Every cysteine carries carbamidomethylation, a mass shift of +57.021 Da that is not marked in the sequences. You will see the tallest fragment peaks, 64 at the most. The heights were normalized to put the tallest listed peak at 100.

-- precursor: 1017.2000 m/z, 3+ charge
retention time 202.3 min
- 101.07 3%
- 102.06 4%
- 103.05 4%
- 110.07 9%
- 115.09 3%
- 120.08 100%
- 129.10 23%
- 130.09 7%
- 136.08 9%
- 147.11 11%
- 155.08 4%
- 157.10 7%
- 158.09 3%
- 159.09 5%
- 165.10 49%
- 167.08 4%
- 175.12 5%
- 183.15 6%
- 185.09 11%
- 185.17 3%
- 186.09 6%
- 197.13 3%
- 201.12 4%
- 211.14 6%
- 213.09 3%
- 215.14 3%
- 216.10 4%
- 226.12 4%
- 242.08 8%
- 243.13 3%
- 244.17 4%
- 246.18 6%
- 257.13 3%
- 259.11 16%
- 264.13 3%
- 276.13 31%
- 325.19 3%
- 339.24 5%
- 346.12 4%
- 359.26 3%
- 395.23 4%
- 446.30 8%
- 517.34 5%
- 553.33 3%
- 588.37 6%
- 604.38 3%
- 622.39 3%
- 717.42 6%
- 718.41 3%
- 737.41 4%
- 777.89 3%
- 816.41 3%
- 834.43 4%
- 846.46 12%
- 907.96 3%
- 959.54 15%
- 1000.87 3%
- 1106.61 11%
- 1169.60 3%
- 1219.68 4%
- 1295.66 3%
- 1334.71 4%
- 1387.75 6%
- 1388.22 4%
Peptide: FQPSPLKVDKETNTEDLFLEEAASLVK at M+1 (confidence 90%)
Protein's organism: Homo sapiens | Precursor neutral mass: 3048.578 Da (M+1 peak)
Fragment ions: 101.07 imm. Q; 102.06 imm. E; 120.08 imm. F; 129.10 y1-H2O; 130.09 y1-NH3; 147.11 y1; 157.10 internal-PS-CO; 167.08 internal-PS-H2O; 183.15 internal-PL-CO; 185.09 internal-PS; 201.12 internal-SL; 211.14 internal-PL; 215.14 y4-NH3^2; 216.10 internal-TN; 226.12 internal-QP; 243.13 internal-LE; 246.18 y2; 259.11 b2-NH3; 276.13 b2; 339.24 internal-PLK; 346.12 internal-TED; 359.26 y3; 395.23 internal-PSPL; 446.30 y4; 517.34 y5; 553.33 internal-PLKVD; 588.37 y6; 622.39 internal-PSPLKV; 717.42 y7; 846.46 y8; 959.54 y9; 1106.61 y10; 1219.68 y11; 1334.71 y12

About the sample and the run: The material is from Homo sapiens. Sample conditions: strain: ZR-75-1; material: cultured breast cancer cells; health: breast carcinoma cell line; method: label-free LC-MS/MS, Q Exactive. Protease: trypsin. These are HCD spectra.